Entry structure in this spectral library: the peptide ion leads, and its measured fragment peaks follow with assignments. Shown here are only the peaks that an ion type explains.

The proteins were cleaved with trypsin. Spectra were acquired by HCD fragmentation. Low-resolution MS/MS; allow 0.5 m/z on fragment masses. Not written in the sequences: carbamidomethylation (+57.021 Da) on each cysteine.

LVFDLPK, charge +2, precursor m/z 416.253
120.10	999	immonium F
129.19	145	y1-H2O
147.15	104	y1
185.22	390	a2
195.13	62	b2-H2O
213.24	144	b2
226.18	115	y2-H2O
244.21	414	y2
357.31	118	y3
472.25	33	y4
619.49	206	y5
718.53	83	y6
Confidence: 99%